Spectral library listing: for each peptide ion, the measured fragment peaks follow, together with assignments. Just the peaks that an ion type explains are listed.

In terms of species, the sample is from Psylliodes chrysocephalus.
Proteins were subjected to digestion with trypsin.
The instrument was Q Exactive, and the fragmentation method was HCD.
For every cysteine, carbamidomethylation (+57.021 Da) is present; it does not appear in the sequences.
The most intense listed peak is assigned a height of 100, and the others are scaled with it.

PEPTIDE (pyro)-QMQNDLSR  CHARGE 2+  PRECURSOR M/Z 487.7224
84.045 23 a1
86.097 100 imm(L/I)
101.071 53 imm(Q)
104.053 13 imm(M)
175.119 40 y1
215.085 31 a2
243.080 31 b2
262.151 59 y2
357.225 13 y3-18
357.680 25 y6-18(2+)
371.139 26 b3
375.233 48 y3
490.262 32 y4
587.278 14 y5-17
604.305 53 y5
715.337 24 y6-17
732.359 15 y6
Est. probability: 99%

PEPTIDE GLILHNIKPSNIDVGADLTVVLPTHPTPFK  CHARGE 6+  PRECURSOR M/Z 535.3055
227.176 31 LI internal
229.119 4 ID internal
244.093 20 GAD internal
251.151 6 LH internal
284.197 14 b3
299.135 8 PSN internal
300.192 14 TVV internal
336.167 7 PTH internal
343.161 12 NID internal
363.700 12 y6(2+)
391.234 22 y3
412.220 8 PSNI internal
462.751 100 y8(2+)
519.293 47 y9(2+)
527.244 13 PSNID internal
568.828 26 y10(2+)
571.327 4 y5-18
585.835 21 b11-17(2+)
589.335 42 y5
594.350 23 b11(2+)
618.362 18 y11(2+)
648.378 11 b6
650.890 6 b12(2+)
668.884 9 y12(2+)
708.405 63 b13(2+)
726.395 10 y6
757.932 8 b14(2+)
761.470 22 b7
786.444 12 b15(2+)
827.436 10 y7
879.481 32 b17(2+)
889.553 7 b8
924.494 77 y8
1037.575 18 y9
1136.654 13 y10
Est. probability: 99%

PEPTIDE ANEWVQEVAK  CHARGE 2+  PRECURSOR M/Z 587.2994
84.081 17 imm(K-17)
129.102 100 y1-18
130.086 20 y1-17
147.113 54 y1
159.092 95 imm(W)
169.061 30 b2-17
186.087 70 b2
218.151 18 y2
298.101 22 b3-17
315.129 30 b3
317.219 17 y3
446.260 19 y4
494.756 25 y8(2+)
557.292 18 y5-17
574.320 42 y5
673.390 79 y6
859.467 43 y7
988.511 51 y8
Est. probability: 99%

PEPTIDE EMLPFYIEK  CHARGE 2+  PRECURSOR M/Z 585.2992
84.045 13 imm(E-18)
86.097 99 imm(L/I)
102.055 13 a1
104.053 7 imm(M)
120.081 8 imm(F)
129.102 10 y1-18
130.086 7 y1-17
136.076 19 imm(Y)
147.113 16 y1
233.095 73 a2
243.080 15 b2-18
258.145 6 y2-18
261.090 73 b2
276.156 11 y2
356.163 15 b3-18
389.240 18 y3
398.716 79 y6(2+)
408.192 46 PFY internal
521.275 18 LPFY internal
552.305 24 y4
650.320 13 PFYIE internal
699.370 19 y5
796.424 100 y6
909.508 16 y7
Est. probability: 99%

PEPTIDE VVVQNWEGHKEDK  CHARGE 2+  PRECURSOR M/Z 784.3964
129.102 12 y1-18
147.113 11 y1
171.149 68 a2
199.144 100 b2
228.133 26 VQ internal
262.138 31 y2
298.212 12 b3
342.176 11 VQN internal
373.171 9 y3-18
519.278 21 y4
626.789 9 y10-18(2+)
627.282 24 y10-17(2+)
635.786 9 y10(2+)
676.817 6 y11-17(2+)
685.331 76 y11(2+)
711.336 20 b12(2+)
713.351 31 y6
734.858 9 y12(2+)
775.395 13 parent-18(2+)
775.877 26 parent-17(2+)
842.391 23 y7
1028.469 30 y8
1125.478 6 y9-17
1142.507 37 y9
1253.544 9 y10-17
1270.569 10 y10
1369.620 26 y11
Est. probability: 99%

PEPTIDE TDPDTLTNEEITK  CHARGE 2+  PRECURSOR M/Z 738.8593
129.102 13 y1-18
130.087 4 y1-17
147.113 16 y1
185.092 11 DP-28 internal
189.087 10 a2
213.087 33 DP internal
215.139 7 TL internal
217.082 18 b2
248.160 14 y2
296.124 11 b3-18
314.134 24 b3
361.247 7 y3
427.219 7 PDTL internal
490.290 9 y4
515.774 3 y9-18(2+)
621.815 39 y11-18(2+)
625.287 3 b6-18
630.819 100 y11(2+)
733.372 16 y6
834.418 46 y7
947.504 18 y8
1048.554 28 y9
1163.575 16 y10
1260.621 20 y11
Est. probability: 99%